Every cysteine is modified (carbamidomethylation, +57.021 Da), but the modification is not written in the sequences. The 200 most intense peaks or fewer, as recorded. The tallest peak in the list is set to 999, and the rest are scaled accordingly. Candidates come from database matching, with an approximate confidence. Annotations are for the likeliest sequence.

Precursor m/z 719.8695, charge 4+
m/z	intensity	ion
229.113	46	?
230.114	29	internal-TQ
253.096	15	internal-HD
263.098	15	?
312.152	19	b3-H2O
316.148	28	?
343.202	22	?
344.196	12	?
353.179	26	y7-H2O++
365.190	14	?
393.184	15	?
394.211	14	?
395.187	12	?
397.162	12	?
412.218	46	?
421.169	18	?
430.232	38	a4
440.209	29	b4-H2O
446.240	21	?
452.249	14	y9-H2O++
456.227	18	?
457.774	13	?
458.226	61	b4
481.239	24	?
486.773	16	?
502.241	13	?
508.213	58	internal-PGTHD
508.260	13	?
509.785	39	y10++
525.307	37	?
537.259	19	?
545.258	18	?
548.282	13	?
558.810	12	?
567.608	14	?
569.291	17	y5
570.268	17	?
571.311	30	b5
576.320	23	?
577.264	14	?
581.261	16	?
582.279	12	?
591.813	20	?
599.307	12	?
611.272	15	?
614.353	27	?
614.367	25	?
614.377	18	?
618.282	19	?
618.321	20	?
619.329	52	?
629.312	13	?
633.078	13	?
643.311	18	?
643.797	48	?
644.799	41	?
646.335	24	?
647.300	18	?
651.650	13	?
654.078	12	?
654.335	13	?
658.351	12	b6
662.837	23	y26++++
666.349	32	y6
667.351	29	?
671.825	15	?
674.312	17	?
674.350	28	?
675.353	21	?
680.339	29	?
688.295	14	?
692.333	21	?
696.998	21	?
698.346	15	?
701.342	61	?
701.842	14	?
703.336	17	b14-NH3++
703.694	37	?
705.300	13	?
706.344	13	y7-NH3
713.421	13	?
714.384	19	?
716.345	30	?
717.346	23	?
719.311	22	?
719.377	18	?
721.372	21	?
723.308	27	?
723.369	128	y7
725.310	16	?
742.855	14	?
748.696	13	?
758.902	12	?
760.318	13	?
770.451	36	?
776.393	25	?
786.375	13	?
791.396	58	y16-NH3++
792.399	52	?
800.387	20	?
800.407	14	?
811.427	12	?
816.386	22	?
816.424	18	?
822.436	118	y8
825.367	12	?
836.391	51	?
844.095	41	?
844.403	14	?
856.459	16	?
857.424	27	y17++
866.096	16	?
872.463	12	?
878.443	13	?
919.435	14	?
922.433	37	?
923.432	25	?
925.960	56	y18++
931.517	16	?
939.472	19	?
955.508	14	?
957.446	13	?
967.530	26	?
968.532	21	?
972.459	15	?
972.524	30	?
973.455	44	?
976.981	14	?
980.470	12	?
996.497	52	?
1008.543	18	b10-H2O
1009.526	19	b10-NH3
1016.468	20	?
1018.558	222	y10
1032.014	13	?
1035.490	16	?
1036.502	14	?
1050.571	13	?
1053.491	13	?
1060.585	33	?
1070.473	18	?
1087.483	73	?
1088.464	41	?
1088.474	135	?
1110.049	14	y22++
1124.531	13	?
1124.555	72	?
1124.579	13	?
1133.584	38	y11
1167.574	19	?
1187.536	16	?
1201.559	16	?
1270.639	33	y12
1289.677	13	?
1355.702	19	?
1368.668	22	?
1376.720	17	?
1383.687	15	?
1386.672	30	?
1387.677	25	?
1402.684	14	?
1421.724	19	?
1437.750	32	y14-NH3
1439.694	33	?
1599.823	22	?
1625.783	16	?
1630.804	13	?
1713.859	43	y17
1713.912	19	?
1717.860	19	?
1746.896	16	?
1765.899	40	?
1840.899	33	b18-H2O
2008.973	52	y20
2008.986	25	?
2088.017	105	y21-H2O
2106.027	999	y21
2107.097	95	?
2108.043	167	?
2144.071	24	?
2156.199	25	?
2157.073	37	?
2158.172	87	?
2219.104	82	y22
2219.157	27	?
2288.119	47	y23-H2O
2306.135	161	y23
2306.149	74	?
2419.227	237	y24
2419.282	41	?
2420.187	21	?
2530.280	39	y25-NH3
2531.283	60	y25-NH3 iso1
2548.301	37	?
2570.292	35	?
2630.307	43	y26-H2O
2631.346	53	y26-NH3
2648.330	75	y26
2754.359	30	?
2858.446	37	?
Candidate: N(deam)ITQISIPGTHDSGALHDPVVGPSYTAK
How sure: 0.70
Alternatives: NITQ(deam)ISIPGTHDSGALHDPVVGPSYTAK 0.20

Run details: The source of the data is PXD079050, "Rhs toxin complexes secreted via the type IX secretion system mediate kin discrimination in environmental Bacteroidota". Origin (species): Chryseobacterium nematophagum. Experimental condition: material: culture supernatant (secreted proteins); genotype: wild type; time: overnight culture; extract: TCA precipitation. Digestion protease: trypsin. The instrument in this experiment was timsTOF HT.